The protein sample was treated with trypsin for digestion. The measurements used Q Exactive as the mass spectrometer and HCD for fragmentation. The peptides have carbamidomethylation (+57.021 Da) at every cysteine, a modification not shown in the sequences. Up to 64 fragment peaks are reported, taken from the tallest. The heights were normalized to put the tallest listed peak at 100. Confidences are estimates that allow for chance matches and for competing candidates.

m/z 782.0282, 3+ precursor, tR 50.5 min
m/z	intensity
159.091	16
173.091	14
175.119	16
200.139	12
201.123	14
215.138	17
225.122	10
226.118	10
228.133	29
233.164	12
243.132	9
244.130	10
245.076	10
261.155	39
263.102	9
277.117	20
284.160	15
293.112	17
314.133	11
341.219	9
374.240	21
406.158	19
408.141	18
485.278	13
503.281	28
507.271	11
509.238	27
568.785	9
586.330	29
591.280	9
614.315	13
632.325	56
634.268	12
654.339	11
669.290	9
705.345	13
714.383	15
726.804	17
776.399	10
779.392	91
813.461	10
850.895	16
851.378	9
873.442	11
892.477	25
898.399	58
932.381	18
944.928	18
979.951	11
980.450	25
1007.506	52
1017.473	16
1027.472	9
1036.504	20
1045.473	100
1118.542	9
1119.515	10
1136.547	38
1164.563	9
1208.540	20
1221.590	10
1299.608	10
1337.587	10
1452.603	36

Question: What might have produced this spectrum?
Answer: IQQHFEDFYEDLFEELNK
Match confidence: confident, 99%

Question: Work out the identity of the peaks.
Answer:
* 200.139 = int(LN-CO)
* 215.138 = int(EL-CO)
* 225.122 = b2-NH3
* 228.133 = int(LN)
* 243.132 = int(EL)
* 244.130 = y2-NH3
* 245.076 = int(ED)
* 261.155 = y2
* 263.102 = int(DF)
* 277.117 = int(FE)
* 293.112 = int(YE)
* 374.240 = y3
* 406.158 = int(FEE)
* 408.141 = int(YED)
* 485.278 = y4-H2O
* 503.281 = y4
* 507.271 = b4
* 568.785 = y9(2+)
* 614.315 = y5-H2O
* 632.325 = y5
* 654.339 = b5
* 669.290 = b10(2+)
* 726.804 = b11(2+)
* 779.392 = y6
* 892.477 = y7
* 898.399 = b7
* 1007.506 = y8
* 1017.473 = a8
* 1027.472 = b8-H2O
* 1045.473 = b8
* 1118.542 = y9-H2O
* 1119.515 = y9-NH3
* 1136.547 = y9
* 1208.540 = b9
* 1299.608 = y10
* 1337.587 = b10
* 1452.603 = b11